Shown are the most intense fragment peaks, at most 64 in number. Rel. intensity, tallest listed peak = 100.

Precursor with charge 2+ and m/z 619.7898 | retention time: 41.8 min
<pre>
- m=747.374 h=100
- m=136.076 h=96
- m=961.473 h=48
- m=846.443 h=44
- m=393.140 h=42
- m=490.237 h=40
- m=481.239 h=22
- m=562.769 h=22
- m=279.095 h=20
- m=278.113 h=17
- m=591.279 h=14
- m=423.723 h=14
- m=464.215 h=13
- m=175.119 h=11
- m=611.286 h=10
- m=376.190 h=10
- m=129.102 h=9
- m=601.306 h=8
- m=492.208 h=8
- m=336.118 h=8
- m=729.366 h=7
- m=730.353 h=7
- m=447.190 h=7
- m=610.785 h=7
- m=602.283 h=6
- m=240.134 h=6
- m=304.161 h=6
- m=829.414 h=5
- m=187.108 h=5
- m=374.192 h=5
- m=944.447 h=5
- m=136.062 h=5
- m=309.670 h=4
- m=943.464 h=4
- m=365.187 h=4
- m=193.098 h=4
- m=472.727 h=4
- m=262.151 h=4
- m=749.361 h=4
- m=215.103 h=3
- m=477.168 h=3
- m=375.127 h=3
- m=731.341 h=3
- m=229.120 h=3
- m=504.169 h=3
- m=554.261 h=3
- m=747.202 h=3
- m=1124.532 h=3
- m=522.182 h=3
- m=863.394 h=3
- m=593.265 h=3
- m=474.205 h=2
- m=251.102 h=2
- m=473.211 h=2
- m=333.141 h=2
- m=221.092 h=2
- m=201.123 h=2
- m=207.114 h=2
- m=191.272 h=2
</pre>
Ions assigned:
- Y immonium, 136.08
- y1, 175.12
- int(DV-CO), 187.11
- int(GY-CO), 193.10
- int(VE-CO), 201.12
- int(DV), 215.10
- int(GY), 221.09
- int(VE), 229.12
- int(YD-CO), 251.10
- y2, 262.15
- b3, 278.11
- int(YD), 279.10
- y5²⁺, 309.67
- int(GYD), 336.12
- y6-H2O²⁺, 365.19
- y6²⁺, 374.19
- b4-H2O, 375.13
- y3, 376.19
- b4, 393.14
- y7²⁺, 423.72
- a5, 464.22
- y8-NH3²⁺, 472.73
- y4-NH3, 473.21
- b5-H2O, 474.21
- y8²⁺, 481.24
- y4, 490.24
- b5, 492.21
- y9-NH3²⁺, 554.26
- y9²⁺, 562.77
- y10²⁺, 591.28
- y5-NH3, 601.31
- p-H2O²⁺, 610.79
- p-NH3²⁺, 611.29
- y6-H2O, 729.37
- y6-NH3, 730.35
- b7-H2O, 731.34
- y6, 747.37
- y7-NH3, 829.41
- y7, 846.44
- b8, 863.39
- y8-H2O, 943.46
- y8-NH3, 944.45
- y8, 961.47
- y9, 1124.53
Potential peptides:
#1 GGYDVEKNNSR - very high
Modified residues: none; Chemical formula: C50H79N17O20; Monoisotopic mass: 1237.5687 Da; Mass error: -3.0 ppm; Share of listed intensity explained: 91%; Bonds covered: 10 of 10; Observed mass: 1237.565 Da; Termini: one end was not made by the enzyme; Residues the ladder does not order: none

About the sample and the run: Species sampled: Mus musculus. Enzymatic digestion was performed using trypsin. The measurements used Orbitrap Exploris 480 as the mass spectrometer and HCD for fragmentation.